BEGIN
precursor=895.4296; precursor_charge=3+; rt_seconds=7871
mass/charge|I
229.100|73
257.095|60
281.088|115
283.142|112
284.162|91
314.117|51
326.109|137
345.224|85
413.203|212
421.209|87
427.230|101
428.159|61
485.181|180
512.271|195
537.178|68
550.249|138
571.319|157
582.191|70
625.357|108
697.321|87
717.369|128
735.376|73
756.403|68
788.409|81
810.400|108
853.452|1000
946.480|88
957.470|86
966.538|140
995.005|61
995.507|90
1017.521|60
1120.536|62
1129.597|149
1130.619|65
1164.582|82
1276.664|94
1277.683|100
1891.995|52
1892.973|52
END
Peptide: C(pyrocam)LGNGNPPPEEFLFYLPGQPEGIR
Estimated confidence: leaning, 75%
Also possible: something unlisted (doubtful, 25%)
Matched peaks:
a2	229.100
b2	257.095
PGQ internal	283.142
b3	314.117
y3	345.224
PPPE internal	421.209
y8++	427.230
b4	428.159
b5	485.181
PPPEE internal	550.249
y5	571.319
b6-NH3	582.191
PPPEEF internal	697.321
y7	756.403
y8	853.452
y16++	946.480
y9	966.538
y17++	995.005
y17++ 13C	995.507
y10	1129.597
y11	1276.664

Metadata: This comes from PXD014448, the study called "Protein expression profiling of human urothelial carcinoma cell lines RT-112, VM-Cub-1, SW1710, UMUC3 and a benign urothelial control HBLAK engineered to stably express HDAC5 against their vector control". The sample derives from Homo sapiens. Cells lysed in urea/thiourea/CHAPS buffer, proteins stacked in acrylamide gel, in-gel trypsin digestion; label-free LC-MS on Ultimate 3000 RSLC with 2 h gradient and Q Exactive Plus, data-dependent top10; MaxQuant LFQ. Sample details: strain: UM-UC-3; material: cultured cells; genotype: HDAC5 overexpression (lentiviral); health: urothelial carcinoma; medium: DMEM GlutaMAX with 10% fetal calf serum. The enzyme used for digestion was trypsin. Fragmentation = HCD.